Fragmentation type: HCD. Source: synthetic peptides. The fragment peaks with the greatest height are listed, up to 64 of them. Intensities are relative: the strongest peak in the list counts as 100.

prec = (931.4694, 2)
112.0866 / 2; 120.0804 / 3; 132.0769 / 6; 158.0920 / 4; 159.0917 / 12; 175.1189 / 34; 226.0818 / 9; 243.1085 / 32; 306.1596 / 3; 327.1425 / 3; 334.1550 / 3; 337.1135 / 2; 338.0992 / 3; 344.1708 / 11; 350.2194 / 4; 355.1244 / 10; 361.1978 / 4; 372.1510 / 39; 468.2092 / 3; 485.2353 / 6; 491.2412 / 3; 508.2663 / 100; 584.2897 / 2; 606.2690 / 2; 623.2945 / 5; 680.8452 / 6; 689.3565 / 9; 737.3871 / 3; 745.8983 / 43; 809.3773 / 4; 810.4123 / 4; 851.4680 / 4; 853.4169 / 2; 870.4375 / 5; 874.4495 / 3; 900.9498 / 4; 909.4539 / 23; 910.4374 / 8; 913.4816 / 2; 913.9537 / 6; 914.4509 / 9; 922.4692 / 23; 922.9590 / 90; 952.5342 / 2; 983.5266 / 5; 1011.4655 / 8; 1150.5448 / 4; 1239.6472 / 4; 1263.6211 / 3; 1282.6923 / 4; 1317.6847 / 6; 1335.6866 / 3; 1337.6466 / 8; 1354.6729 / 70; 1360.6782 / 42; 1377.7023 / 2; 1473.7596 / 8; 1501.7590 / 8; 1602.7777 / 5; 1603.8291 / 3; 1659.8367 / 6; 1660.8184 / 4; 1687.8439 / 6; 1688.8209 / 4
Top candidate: NQELPLRTTWDFWR
Confidence: confident
Modified residues: none | Elemental formula: C86H124N24O23 | Share of listed intensity explained: 82% | Cleavages seen: 11 of 13 | Measured neutral mass: 1860.924 Da | Residues the ladder does not order: P5-L6
Matched peaks:
112.0866 / 2 = immonium R-17; 120.0804 / 3 = immonium F; 132.0769 / 6 = ?; 158.0920 / 4 = y1-17; 159.0917 / 12 = immonium W; 175.1189 / 34 = y1; 226.0818 / 9 = b2-17; 243.1085 / 32 = b2; 306.1596 / 3 = FW-28 internal; 327.1425 / 3 = ?; 334.1550 / 3 = FW internal; 337.1135 / 2 = ?; 338.0992 / 3 = ?; 344.1708 / 11 = y2-17; 350.2194 / 4 = ?; 355.1244 / 10 = b3-17; 361.1978 / 4 = y2; 372.1510 / 39 = b3; 468.2092 / 3 = b4-17; 485.2353 / 6 = b4; 491.2412 / 3 = y3-17; 508.2663 / 100 = y3; 584.2897 / 2 = y8^2; 606.2690 / 2 = y4-17; 623.2945 / 5 = y4; 680.8452 / 6 = y10-17^2; 689.3565 / 9 = y10^2; 737.3871 / 3 = y11-17^2; 745.8983 / 43 = y11^2; 809.3773 / 4 = y5; 810.4123 / 4 = y12^2; 851.4680 / 4 = b7; 853.4169 / 2 = ?; 870.4375 / 5 = ?; 874.4495 / 3 = y13^2; 900.9498 / 4 = ?; 909.4539 / 23 = ?; 910.4374 / 8 = ?; 913.4816 / 2 = ?; 913.9537 / 6 = ?; 914.4509 / 9 = ?; 922.4692 / 23 = prec-18^2; 922.9590 / 90 = prec-17^2; 952.5342 / 2 = ?; 983.5266 / 5 = ?; 1011.4655 / 8 = y7; 1150.5448 / 4 = y8-17; 1239.6472 / 4 = b10; 1263.6211 / 3 = y9-17; 1282.6923 / 4 = ?; 1317.6847 / 6 = ?; 1335.6866 / 3 = ?; 1337.6466 / 8 = b11-17; 1354.6729 / 70 = b11; 1360.6782 / 42 = y10-17; 1377.7023 / 2 = y10; 1473.7596 / 8 = y11-17; 1501.7590 / 8 = ?; 1602.7777 / 5 = ?; 1603.8291 / 3 = ?; 1659.8367 / 6 = ?; 1660.8184 / 4 = ?; 1687.8439 / 6 = ?; 1688.8209 / 4 = ?